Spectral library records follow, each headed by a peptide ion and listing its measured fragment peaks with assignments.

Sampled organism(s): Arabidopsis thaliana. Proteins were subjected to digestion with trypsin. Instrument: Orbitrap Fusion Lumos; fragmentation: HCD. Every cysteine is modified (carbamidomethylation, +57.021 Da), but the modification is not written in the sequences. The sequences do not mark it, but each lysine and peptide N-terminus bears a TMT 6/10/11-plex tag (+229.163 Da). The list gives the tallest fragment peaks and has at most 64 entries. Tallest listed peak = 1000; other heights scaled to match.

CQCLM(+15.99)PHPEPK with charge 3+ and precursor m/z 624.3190
110.071  120 Imm-H, 156.077  37, 158.092  45, 166.061  52, 175.119  149, 178.312  177, 199.107  77, 207.124  353, 221.084  53, 225.043  49,
227.103  84, 230.170  220 whole tag, 235.119  111, 237.168  33 y2(2+), 239.095  70, 268.147  63, 294.144  42, 304.162  170, 339.649  111, 350.216  51 y4(2+),
350.686  65, 359.213  75, 376.276  73 y1, 396.191  48, 437.710  39, 472.297  40, 472.328  35, 473.329  1000 y2, 518.260  70 b2, 532.273  153 y7-NH3(2+),
540.769  147, 554.766  87, 572.768  50, 582.000  46, 584.362  44 y3-H2O, 587.279  47, 592.852  94, 602.371  80 y3, 602.986  270 precursor-CH4SO(3+), 603.320  329 precursor-CH4SO(3+) M+1,
615.320  32, 650.298  33 a3, 667.812  42, 678.291  232 b3, 699.425  683 y4, 715.383  274, 763.382  76 a4, 791.375  311 b4, 814.453  81, 825.413  53,
826.918  56, 846.415  33, 874.412  395 b5-CH4SO, 888.445  42, 933.537  49 y6, 938.410  203 b5, 943.495  132, 1017.486  33, 1072.528  47, 1080.532  38,
1088.522  63, 1089.524  147, 1091.532  116, 1108.524  71 b7-CH4SO
Confidence: confident

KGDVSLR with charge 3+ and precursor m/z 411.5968
110.072  157, 112.087  60 Imm-R-NH3, 115.087  61, 116.071  96, 120.081  60, 158.093  171 y1-NH3, 173.129  47, 175.119  654 y1, 176.160  50, 178.307  174,
178.317  80, 188.160  81, 230.171  789 whole tag, 235.641  97, 245.182  134, 247.197  100, 248.181  327, 258.152  139, 271.177  94 y2-NH3, 273.213  61,
280.221  101, 288.204  52 y2, 313.668  76, 330.235  44, 333.216  80, 344.251  67, 358.230  186, 361.211  192, 375.235  94 y3, 376.277  415,
379.741  92, 380.243  1000 b3(2+), 415.780  47, 429.777  258 b4(2+), 451.799  49, 459.295  309, 464.288  167 b5-H2O(2+), 470.275  60, 472.794  53, 473.293  528 b5(2+),
474.304  557 y4, 475.345  263, 498.270  219, 502.310  101, 515.838  83, 529.317  67, 529.823  86, 530.820  108, 537.827  251, 538.329  740,
560.288  46, 601.351  79, 602.351  142, 606.384  69, 643.324  44, 646.351  110 y6, 663.450  44, 664.451  61, 901.505  50, 916.518  86,
918.522  206, 920.523  124, 922.541  103, 924.534  123
Confidence: confident

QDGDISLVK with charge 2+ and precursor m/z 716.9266
110.071  236, 148.626  79, 148.633  110, 148.639  131, 148.646  293, 148.653  130, 148.660  120, 148.666  64, 175.119  94, 175.156  62,
178.310  416, 188.160  66, 212.103  75, 230.170  1000 whole tag, 248.181  302, 263.114  71, 330.234  86 a1, 358.230  138 b1, 376.276  527 y1, 386.261  131 y5-NH3(2+),
419.274  127, 433.298  139, 455.319  90, 467.802  70, 473.257  278 b2, 473.330  151, 475.345  159 y2, 530.351  273, 532.365  138, 539.339  77,
593.390  122, 603.375  92, 607.387  263, 645.305  442 b4, 646.361  172, 652.424  87, 655.914  99, 659.357  91, 675.459  167 y4, 689.403  89,
695.453  74, 708.421  76, 731.459  67, 740.489  171, 758.389  125 b5, 759.457  182, 765.511  79, 788.545  189 y5, 789.507  186, 837.539  310,
845.418  119 b6, 860.538  77, 934.592  263, 958.505  204 b7, 959.604  61, 960.593  272 y7, 995.116  68, 995.617  102, 1057.573  208 b8, 1075.609  136,
1203.671  74, 1274.713  197, 1275.715  441, 1278.722  225
Confidence: confident

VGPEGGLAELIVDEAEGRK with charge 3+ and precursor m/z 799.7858
120.081  74, 136.076  296, 175.119  66, 178.303  95, 178.312  1000, 213.087  77, 230.170  530 whole tag, 295.202  115 y3(2+), 301.244  164 a1, 320.140  208,
329.239  228 b1, 345.197  152, 376.276  383 y1, 386.261  85 b2, 395.244  82 y5(2+), 447.314  145, 455.765  74, 459.765  414 y6(2+), 476.307  144, 497.787  100,
513.335  92, 560.397  138, 589.394  71 y3, 612.357  86 b4, 679.895  104 y10(2+), 700.891  99, 720.415  73, 726.399  89 b6, 772.453  77 y5-NH3, 776.470  92,
779.941  106 y12(2+), 784.493  66, 793.784  86 precursor-H2O(3+), 807.446  122, 839.479  133 b7, 891.498  91, 893.505  108 y15(2+), 894.004  151 y15(2+) M+1, 898.524  213, 910.522  120 b8,
918.518  87 y6, 919.527  104, 970.510  122, 994.566  289, 1006.542  107 y17(2+), 1012.543  74, 1016.523  105 y7-NH3, 1021.049  101, 1033.552  162 y7, 1035.058  281 y18(2+),
1035.560  449 y18(2+) M+1, 1039.565  216 b9, 1083.595  221, 1085.094  96, 1120.112  166, 1120.612  605, 1132.614  190 y8, 1152.643  126 b10, 1245.699  85 y9, 1254.730  102,
1480.820  129, 1957.500  85, 1957.889  210, 1958.805  70
Confidence: confident

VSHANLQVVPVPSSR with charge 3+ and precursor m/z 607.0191
110.071  41 Imm-H, 136.076  112, 148.631  34, 148.640  48, 148.649  68, 148.658  34, 169.134  68 internal VP-CO, 175.119  135 y1, 178.311  112, 197.129  45 internal VP,
200.140  50 internal NL-CO, 228.135  30 internal NL, 230.170  153 whole tag, 239.095  43, 248.181  42, 263.171  127, 277.169  224 b3(2+), 312.688  165 b4(2+), 347.199  31, 355.712  84,
369.709  818 b5(2+), 376.277  59, 403.742  44, 408.218  32, 412.254  166, 416.271  63 b2, 424.252  93, 426.252  520 b6(2+), 429.210  145 y4-NH3, 434.765  215,
446.237  239 y4, 467.770  31, 476.283  143, 481.276  34 b7-H2O(2+), 481.768  109 b7-NH3(2+), 490.281  741 b7(2+), 493.306  63, 517.305  40, 539.815  149 b8(2+), 553.331  100 b3,
579.354  60, 586.340  49, 587.315  32, 589.357  46, 599.311  41, 624.366  113 b4, 642.359  1000 y6, 714.400  58, 738.411  104 b5, 741.427  306 y7,
823.499  34 a6, 832.480  31, 840.496  271 y8, 851.494  109 b6, 877.464  65, 951.533  43 y9-NH3, 968.554  147 y9, 979.552  75 b7, 1055.558  37, 1056.520  36,
1057.522  54, 1060.520  63, 1078.624  42 b8, 1081.634  41 y10
Confidence: confident